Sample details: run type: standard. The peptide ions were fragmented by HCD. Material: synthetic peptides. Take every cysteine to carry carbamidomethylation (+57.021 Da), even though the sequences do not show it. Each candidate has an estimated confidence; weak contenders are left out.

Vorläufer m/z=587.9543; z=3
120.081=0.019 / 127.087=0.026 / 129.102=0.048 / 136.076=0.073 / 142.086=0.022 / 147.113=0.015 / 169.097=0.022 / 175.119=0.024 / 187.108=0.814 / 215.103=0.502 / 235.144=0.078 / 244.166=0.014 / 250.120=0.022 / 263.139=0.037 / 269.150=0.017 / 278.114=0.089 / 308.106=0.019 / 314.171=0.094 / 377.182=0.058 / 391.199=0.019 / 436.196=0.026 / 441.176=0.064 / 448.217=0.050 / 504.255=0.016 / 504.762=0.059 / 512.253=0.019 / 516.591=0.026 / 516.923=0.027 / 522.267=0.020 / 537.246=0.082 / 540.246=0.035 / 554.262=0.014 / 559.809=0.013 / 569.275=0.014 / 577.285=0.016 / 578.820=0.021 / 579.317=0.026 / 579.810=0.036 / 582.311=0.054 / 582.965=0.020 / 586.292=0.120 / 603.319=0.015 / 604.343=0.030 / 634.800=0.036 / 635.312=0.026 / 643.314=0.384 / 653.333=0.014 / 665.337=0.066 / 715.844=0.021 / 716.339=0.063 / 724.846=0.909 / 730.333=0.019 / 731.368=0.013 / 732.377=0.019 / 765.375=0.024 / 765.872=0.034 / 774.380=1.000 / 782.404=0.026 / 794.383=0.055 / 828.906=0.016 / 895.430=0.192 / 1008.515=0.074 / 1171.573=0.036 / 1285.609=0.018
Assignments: 136.076 -> Imm-Y, 175.119 -> y1, 187.108 -> a2, 215.103 -> b2, 235.144 -> int VY-CO, 250.120 -> int YN-CO, 263.139 -> int VY, 278.114 -> int YN, 314.171 -> b3, 377.182 -> int VYN, 391.199 -> int NYI, 436.196 -> y3, 441.176 -> int YNY, 448.217 -> y7++, 504.762 -> y8++, 516.591 -> y12+++, 516.923 -> y12+++ 13C, 537.246 -> y4, 540.246 -> int VYNY, 554.262 -> int YNYI, 577.285 -> y9-H2O++, 586.292 -> y9++, 634.800 -> y10-NH3++, 643.314 -> y10++, 665.337 -> y5, 715.844 -> y11-H2O++, 716.339 -> y11-NH3++, 724.846 -> y11++, 765.375 -> y12-H2O++, 765.872 -> y12-NH3++, 774.380 -> y12++, 794.383 -> y6, 895.430 -> y7, 1008.515 -> y8, 1171.573 -> y9, 1285.609 -> y10
Candidate: DVVYNYITEKTTCR
Match confidence: 99%
Runners-up: nothing close
Chemical formula: C76H120N20O26S
Theoretical neutral mass: 1760.8403 Da
Error: +0.4 ppm
Matched intensity: 89%
Order not shown by the fragments: D1-V2, T12-C13